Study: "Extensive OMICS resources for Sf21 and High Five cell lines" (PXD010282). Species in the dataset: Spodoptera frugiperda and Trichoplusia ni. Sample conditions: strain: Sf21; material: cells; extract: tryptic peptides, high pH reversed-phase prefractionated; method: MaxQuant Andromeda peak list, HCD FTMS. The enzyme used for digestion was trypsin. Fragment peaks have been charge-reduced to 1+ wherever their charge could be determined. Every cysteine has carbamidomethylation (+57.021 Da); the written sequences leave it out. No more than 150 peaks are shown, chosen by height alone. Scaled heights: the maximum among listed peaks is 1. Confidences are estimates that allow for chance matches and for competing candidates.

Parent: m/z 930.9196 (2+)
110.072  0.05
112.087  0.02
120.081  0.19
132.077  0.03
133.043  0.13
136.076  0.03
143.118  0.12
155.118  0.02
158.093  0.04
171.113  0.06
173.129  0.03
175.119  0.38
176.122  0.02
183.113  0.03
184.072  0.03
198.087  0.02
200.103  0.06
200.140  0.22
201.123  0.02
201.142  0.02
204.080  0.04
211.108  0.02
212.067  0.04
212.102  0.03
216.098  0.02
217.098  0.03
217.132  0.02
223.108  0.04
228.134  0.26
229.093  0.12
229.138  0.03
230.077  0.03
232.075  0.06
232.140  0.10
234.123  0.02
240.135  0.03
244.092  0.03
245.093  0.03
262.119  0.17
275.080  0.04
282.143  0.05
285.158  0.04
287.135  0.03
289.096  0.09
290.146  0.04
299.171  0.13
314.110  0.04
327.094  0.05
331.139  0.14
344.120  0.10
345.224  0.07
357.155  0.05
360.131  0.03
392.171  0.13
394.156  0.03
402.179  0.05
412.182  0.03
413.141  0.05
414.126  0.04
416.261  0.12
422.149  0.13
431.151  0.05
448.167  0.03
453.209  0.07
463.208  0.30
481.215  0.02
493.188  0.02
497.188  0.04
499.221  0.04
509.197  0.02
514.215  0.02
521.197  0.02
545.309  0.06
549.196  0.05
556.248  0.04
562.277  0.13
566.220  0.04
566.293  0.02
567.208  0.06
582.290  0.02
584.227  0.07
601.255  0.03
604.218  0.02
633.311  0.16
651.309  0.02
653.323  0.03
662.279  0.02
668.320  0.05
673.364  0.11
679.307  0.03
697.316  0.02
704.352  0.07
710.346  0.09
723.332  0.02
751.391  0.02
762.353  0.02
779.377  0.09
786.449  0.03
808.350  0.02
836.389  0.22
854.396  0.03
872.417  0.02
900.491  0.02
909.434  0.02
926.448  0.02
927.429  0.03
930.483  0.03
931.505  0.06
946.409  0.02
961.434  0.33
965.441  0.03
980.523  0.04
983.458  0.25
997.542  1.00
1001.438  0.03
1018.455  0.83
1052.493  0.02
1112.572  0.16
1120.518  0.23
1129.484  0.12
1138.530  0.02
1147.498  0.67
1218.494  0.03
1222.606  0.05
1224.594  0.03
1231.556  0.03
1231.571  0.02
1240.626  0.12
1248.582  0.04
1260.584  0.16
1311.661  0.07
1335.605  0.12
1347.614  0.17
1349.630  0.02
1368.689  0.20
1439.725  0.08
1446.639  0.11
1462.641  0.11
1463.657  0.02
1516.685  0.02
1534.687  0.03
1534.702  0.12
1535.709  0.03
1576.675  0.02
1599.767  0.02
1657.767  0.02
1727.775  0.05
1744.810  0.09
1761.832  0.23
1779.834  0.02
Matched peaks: 175.119 -> y1 +R; 232.140 -> y2 +G; 392.171 -> y3 +C; 463.208 -> y4 +A; 562.277 -> y5 +V; 633.311 -> y6 +A; 704.352 -> y7 +A; 961.434 -> y9 +PC; 1018.455 -> y10 +G; 1147.498 -> y11 +E; 1260.584 -> y12 +I; 1347.614 -> y13 +S; 1462.641 -> y14 +D; 1576.675 -> y15 +N; 171.113 -> b2 +GI; 285.158 -> b3 +N; 601.255 -> b6 +NDS; 158.093 -> y1-NH3; 1001.438 -> y10-NH3; 1129.484 -> y11-H2O; 584.227 -> b6-NH3; 697.316 -> b7-NH3; 143.118 -> a2; 289.096 -> internal ACG; 344.120 -> internal NND; 402.179 -> internal CAAV; 431.151 -> internal NNDS; 112.087 -> imm(R-NH3); 133.043 -> imm(C(cam)); 176.122 -> y1 M+1; 1463.657 -> y14 M+1
Proposed peptide: GINNDSIEGPCAAVACGR
Chance of being right: 0.99
Formula: C73H121N25O28S2 | Calculated mass: 1859.8254 Da | Mass error: -0.4 ppm | Share of listed intensity explained: 37% | Cleavages seen: 15 of 17 | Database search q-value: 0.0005